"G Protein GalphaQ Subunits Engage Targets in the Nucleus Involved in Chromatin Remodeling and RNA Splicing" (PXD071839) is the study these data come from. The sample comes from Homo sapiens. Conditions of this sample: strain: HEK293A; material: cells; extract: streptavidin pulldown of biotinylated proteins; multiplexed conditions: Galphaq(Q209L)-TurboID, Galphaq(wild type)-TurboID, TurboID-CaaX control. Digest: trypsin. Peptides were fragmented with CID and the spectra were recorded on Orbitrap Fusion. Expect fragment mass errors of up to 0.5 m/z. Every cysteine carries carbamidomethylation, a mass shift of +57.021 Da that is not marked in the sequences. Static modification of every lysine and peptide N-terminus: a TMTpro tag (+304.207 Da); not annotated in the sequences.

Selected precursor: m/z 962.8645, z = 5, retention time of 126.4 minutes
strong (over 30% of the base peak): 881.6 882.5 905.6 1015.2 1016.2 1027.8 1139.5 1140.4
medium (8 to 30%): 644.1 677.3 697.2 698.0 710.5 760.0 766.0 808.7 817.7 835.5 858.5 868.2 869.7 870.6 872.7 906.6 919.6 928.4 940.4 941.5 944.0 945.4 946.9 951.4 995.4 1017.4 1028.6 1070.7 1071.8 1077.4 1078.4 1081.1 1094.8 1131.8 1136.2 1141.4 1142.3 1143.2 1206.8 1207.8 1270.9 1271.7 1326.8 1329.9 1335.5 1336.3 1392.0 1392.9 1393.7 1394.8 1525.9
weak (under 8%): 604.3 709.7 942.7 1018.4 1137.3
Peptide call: ADSQEPSHFDSQQPAVLEEEEVMIAHAHPQEVYNEYVPR
Confidence: fairly confident, 90%
Modifications: only the fixed ones
Monoisotopic mass: 4809.2578 Da
Precursor error: +5.9 ppm
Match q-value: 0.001
Protein match: Zinc transporter ZIP6 (SLC39A6, Q13433)
Position in protein: 496-534
Species: Homo sapiens
Annotated peaks: 709.7 b10++; 766.0 y12++; 835.5 b5; 881.6 b13++; 905.6 y15++; 928.4 y23+++; 940.4 y7; 1015.2 b16++; 1027.8 y17++; 1071.8 b17++; 1131.8 y29+++; 1136.2 b18++; 1139.5 b8-NH3; 1270.9 y21++; 1329.9 b21++; 1335.5 y22++; 1392.0 y23++